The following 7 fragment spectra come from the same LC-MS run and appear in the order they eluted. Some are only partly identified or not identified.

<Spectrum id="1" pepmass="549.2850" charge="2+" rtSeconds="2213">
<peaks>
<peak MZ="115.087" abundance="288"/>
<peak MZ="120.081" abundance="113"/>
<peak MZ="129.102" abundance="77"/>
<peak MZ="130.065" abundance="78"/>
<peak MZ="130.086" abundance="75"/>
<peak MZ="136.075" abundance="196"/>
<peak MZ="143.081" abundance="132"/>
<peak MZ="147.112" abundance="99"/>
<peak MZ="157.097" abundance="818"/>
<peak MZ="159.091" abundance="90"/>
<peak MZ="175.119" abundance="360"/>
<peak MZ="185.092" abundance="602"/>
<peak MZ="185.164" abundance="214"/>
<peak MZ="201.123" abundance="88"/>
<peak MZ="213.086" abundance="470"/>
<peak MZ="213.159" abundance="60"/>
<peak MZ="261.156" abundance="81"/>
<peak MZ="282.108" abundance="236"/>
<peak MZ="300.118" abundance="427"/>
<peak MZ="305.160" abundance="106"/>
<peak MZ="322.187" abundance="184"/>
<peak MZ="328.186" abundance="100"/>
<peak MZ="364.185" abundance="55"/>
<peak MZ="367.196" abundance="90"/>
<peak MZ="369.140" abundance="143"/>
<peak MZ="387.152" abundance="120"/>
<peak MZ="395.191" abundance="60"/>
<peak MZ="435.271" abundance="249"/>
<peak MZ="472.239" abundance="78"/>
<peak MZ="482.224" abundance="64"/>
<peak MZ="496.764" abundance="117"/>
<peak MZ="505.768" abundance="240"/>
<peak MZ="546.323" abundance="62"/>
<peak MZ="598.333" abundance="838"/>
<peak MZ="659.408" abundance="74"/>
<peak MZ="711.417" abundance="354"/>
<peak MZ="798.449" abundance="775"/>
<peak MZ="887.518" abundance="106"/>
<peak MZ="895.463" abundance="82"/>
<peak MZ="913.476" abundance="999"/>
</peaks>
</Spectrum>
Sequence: SPDSLYLFR - 0.99
Elemental formula: C51H76N12O15 | Theoretical neutral mass: 1096.5553 Da | From protein: Receptor-type tyrosine-protein phosphatase gamma (PTPRG, P23470) | Taxon: Homo sapiens
Peak assignments:
y1	175.119
y2	322.187
y3	435.271
y4	598.333
y5	711.417
y6	798.449
y7	913.476
y8++	505.768
b2	185.092
b3	300.118
b4	387.152
y2-NH3	305.160
y7-H2O	895.463
y8-H2O++	496.764
b3-H2O	282.108
b4-H2O	369.140
b5-H2O	482.224
a2	157.097
int. SL	201.123
int. PD	213.086
int. SLY	364.185
immonium F	120.081
immonium Y	136.075

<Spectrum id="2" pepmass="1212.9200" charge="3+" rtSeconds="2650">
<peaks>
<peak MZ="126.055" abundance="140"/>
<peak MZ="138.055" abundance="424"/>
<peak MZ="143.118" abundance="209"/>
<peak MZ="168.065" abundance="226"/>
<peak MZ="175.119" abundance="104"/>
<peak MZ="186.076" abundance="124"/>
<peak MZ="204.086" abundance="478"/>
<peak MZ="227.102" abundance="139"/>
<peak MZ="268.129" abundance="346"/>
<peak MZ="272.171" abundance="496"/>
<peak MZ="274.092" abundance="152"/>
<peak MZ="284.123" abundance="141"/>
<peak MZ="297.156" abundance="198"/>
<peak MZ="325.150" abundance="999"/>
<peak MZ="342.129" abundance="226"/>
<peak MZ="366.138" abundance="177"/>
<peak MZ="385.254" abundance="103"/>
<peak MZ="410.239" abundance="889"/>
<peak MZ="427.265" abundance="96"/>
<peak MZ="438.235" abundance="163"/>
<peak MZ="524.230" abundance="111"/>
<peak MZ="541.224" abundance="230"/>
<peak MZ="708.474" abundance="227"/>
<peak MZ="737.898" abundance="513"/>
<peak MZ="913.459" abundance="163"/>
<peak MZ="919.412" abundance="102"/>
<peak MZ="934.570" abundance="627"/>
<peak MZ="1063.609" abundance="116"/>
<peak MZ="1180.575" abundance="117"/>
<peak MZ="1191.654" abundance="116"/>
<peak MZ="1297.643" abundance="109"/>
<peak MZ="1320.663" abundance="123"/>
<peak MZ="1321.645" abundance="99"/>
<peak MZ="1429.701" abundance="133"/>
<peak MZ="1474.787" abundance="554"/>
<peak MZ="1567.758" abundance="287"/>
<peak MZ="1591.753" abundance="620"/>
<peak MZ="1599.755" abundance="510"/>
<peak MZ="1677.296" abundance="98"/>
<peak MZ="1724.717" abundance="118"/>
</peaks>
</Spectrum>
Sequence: QGVGIPEDSIFTMADRGEC[Carbamidomethyl]VPGEQEPEPILIPR - 0.90
Elemental formula: C157H250N42O53S2 | Theoretical neutral mass: 3635.7600 Da | From protein: Protein AMBP (AMBP, P02760) | Taxon: Homo sapiens
Peak assignments:
y1	175.119
y2	272.171
y3	385.254
y6	708.474
y8	934.570
y9	1063.609
y13	1474.787
y13++	737.898
y28++	1591.753
b3-NH3	268.129
b4-NH3	325.150
b5-NH3	438.235
int. PE	227.102
int. PGE	284.123
int. PED	342.129
int. PGEQE	541.224

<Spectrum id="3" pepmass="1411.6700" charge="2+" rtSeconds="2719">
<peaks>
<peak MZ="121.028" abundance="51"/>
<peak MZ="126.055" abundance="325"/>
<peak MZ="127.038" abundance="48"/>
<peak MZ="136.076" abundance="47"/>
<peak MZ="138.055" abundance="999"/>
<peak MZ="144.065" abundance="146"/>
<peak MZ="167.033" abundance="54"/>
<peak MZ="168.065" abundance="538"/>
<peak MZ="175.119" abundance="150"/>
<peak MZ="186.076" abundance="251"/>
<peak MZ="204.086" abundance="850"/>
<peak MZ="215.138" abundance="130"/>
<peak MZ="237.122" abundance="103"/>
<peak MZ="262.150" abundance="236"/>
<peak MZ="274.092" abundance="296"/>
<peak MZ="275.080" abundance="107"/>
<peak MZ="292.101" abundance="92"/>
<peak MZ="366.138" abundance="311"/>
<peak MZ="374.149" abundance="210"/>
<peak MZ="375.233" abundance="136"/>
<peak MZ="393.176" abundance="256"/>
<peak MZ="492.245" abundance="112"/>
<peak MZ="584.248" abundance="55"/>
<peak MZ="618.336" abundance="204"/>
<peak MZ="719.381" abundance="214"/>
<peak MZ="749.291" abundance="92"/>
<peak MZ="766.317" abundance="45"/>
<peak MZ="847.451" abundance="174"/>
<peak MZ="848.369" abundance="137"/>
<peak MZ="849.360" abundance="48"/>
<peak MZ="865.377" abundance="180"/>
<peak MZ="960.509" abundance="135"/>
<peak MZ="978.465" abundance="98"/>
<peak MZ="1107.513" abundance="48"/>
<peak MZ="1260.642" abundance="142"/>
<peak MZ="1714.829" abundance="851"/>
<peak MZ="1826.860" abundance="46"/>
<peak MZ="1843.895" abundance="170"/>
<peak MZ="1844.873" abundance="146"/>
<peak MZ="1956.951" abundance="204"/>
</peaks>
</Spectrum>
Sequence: TYQVC[Carbamidomethyl]NVLEPNQDNWLQTGWISR isolated at M+1 - 0.90
Elemental formula: C124H185N35O39S | Theoretical neutral mass: 2820.3290 Da | From protein: Ephrin type-A receptor 10 (EPHA10, Q5JZY3) | Taxon: Homo sapiens
Peak assignments:
y1	175.119
y2	262.150
y3	375.233
y5	618.336
y6	719.381
y7	847.451
y8	960.509
y10	1260.642
y14	1714.829
y15	1843.895
y16	1956.951
b3	393.176
b4	492.245
b6	766.317
b7	865.377
b8	978.465
b9	1107.513
y15-NH3	1826.860
b6-NH3	749.291
b7-NH3	848.369
a2	237.122
int. C[Carbamidomethyl]N	275.080
int. VC[Carbamidomethyl]N	374.149
immonium Y	136.076

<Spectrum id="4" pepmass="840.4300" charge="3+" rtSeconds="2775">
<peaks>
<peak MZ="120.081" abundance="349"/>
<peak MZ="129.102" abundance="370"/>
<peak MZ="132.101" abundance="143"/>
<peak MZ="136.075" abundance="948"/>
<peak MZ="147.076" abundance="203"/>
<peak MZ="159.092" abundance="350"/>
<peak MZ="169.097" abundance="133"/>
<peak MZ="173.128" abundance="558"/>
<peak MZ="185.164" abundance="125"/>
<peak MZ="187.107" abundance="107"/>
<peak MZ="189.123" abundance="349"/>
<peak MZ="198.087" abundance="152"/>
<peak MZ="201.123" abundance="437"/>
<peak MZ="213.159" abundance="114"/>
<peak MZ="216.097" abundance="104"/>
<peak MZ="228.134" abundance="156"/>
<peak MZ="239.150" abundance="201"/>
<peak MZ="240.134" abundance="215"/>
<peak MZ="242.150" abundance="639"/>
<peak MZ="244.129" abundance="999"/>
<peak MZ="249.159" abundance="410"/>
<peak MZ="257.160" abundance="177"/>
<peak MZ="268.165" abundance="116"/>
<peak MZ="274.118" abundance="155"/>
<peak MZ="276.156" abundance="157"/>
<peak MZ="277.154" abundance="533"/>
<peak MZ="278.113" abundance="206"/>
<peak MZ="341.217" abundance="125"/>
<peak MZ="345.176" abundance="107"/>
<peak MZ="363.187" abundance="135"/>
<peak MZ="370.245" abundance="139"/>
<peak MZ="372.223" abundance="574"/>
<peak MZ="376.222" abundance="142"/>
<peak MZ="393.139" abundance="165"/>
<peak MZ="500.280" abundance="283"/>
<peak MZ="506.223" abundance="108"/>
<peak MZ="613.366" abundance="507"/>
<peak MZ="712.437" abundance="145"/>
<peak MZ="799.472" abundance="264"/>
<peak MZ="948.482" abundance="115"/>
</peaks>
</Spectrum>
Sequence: LYVYNDGYLLN[Deamidated]YDLSVLQKPQ - 0.50; LYVYN[Deamidated]DGYLLNYDLSVLQKPQ - 0.35; another sequence or form - 0.15
From protein: Olfactomedin-4 (OLFM4, Q6UX06) | Taxon: Homo sapiens
Peak assignments, taking the likeliest candidate:
y1	147.076
y2	244.129
y3	372.223
y4	500.280
y5	613.366
y6	712.437
y7	799.472
b2	277.154
b3	376.222
a2	249.159
int. SV-H2O	169.097
int. LS-CO	173.128
int. VL-CO	185.164
int. SV	187.107
int. LS	201.123
int. VL	213.159
int. LQ	242.150
int. QK	257.160
int. YN	278.113
int. VLQ	341.217
int. LQK	370.245
int. YND	393.139
immonium Y	136.075

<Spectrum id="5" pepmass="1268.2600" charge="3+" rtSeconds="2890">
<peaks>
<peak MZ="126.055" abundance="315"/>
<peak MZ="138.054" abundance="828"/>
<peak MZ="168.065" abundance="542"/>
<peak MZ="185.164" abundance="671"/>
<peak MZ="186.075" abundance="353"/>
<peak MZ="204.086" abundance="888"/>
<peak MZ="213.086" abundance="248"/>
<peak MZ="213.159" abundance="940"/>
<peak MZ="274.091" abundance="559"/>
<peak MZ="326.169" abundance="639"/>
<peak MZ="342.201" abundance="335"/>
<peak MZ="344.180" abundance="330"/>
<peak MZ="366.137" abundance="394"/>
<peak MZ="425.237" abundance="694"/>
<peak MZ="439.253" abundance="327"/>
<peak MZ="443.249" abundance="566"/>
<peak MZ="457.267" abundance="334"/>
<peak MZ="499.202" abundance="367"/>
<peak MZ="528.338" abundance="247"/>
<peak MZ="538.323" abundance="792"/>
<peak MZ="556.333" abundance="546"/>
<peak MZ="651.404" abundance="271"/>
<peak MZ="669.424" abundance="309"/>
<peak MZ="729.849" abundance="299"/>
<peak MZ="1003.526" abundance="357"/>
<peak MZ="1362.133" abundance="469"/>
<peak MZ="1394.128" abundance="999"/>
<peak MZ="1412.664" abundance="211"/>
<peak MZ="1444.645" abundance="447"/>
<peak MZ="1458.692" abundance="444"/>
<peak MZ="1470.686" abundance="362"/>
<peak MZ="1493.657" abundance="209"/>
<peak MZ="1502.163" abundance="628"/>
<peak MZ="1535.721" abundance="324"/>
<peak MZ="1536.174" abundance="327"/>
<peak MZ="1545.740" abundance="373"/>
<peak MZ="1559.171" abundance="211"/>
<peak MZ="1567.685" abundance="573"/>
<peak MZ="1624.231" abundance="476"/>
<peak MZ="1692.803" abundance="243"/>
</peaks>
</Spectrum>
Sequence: VIETLLMDTPSSYEAAM[Oxidation]ELFSPDQDMREAGAQLK - 0.90
Elemental formula: C163H260N40O58S3 | Theoretical neutral mass: 3801.7787 Da | From protein: Uteroglobin (SCGB1A1, P11684) | Taxon: Homo sapiens
Peak assignments:
y9	1003.526
y13	1458.692
y13++	729.849
y14	1545.740
y15	1692.803
y25++	1394.128
y26++	1444.645
y27++	1502.163
y28++	1567.685
y29++	1624.231
b2	213.159
b3	342.201
b4	443.249
b5	556.333
b6	669.424
y25-CH4SO++	1362.133
y27-NH3++	1493.657
y28-NH3++	1559.171
b4-H2O	425.237
b5-H2O	538.323
b6-H2O	651.404
a2	185.164
a5	528.338
int. PD	213.086
int. IET-H2O	326.169
int. IET	344.180
int. IETL	457.267

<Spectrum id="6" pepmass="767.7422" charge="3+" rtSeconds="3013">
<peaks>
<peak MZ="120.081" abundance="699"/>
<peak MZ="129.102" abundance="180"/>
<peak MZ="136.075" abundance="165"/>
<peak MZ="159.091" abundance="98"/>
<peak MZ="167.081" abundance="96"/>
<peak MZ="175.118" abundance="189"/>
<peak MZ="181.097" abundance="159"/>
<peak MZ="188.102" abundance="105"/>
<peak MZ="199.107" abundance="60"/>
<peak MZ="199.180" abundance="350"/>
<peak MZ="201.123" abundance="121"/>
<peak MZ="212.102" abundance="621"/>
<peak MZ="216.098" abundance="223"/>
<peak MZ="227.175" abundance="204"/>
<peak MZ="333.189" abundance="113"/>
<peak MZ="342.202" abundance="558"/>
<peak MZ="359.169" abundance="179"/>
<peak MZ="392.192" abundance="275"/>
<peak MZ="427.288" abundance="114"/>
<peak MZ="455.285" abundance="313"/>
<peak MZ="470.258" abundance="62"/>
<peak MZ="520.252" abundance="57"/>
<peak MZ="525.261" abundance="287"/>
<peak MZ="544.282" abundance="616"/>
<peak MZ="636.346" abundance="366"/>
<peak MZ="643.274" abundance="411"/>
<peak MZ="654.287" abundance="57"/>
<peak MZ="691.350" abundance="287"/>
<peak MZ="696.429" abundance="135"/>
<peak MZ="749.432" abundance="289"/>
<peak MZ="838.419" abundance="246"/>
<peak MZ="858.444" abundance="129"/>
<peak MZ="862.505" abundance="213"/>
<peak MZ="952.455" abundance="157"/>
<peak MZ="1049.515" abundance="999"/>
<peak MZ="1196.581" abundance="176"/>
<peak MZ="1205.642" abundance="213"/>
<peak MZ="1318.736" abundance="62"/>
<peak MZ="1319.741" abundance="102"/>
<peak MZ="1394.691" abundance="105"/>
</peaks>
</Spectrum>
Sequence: LLDLIGAPNPTFPNFFPNSAR - 0.99
Elemental formula: C108H161N27O29 | Theoretical neutral mass: 2300.1954 Da | From protein: Glutaminyl-peptide cyclotransferase (QPCT, Q16769) | Taxon: Homo sapiens
Peak assignments:
y1	175.118
y3	333.189
y5	544.282
y6	691.350
y7	838.419
y8	952.455
y9	1049.515
y9++	525.261
y10	1196.581
y12	1394.691
b2	227.175
b3	342.202
b4	455.285
b7	696.429
a2	199.180
a4	427.288
int. PT-H2O	181.097
int. PT	199.107
int. PN	212.102
int. FPN	359.169
immonium F	120.081

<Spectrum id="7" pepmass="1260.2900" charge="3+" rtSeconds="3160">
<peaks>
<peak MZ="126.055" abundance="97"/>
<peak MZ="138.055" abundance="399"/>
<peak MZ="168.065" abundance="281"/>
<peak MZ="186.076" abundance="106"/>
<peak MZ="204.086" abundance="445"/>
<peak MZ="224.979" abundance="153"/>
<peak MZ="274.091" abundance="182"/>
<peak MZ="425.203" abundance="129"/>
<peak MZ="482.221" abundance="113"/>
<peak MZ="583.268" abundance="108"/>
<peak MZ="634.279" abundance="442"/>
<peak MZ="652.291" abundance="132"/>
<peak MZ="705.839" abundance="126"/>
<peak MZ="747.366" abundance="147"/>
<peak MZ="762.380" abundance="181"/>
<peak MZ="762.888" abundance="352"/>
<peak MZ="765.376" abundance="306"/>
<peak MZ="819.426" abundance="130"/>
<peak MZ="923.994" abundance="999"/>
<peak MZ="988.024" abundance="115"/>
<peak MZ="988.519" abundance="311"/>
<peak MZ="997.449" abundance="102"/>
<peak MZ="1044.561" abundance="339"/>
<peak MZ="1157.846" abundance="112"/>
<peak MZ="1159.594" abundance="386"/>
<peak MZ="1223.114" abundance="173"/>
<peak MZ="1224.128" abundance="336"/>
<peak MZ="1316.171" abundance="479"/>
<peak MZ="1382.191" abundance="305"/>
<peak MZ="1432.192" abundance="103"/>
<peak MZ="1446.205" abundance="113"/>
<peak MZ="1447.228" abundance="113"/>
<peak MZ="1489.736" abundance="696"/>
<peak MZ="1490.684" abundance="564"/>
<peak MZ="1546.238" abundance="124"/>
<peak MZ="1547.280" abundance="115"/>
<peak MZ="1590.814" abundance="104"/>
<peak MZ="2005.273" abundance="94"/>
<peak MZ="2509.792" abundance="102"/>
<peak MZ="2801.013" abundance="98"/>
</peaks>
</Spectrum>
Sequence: QIAEGTSISEMWQNDLQPLLIERYPGSPGSYAAR isolated at M+1 - 0.80; Q[Deamidated]IAEGTSISEMWQNDLQPLLIERYPGSPGSYAAR - 0.10
From protein: Glutaminyl-peptide cyclotransferase (QPCT, Q16769) | Taxon: Homo sapiens
Peak assignments, taking the likeliest candidate:
y13++	705.839
y14++	762.380
y17++	923.994
y18++	988.024
y19++	1044.561
y22++	1223.114
y23++	1316.171
y25++	1446.205
y26++	1489.736
y27++	1546.238
b4-NH3	425.203
b5-NH3	482.221
b6-NH3	583.268
y14++ isotope	762.888
y18++ isotope	988.519

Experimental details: Species of origin: Homo sapiens. Sample details: material: urine; clinical group: healthy; extract: protein fraction (ultrafiltration retentate, digested); fraction: fraction 3-5; method: LC-MS/MS, Q Exactive. These are HCD spectra.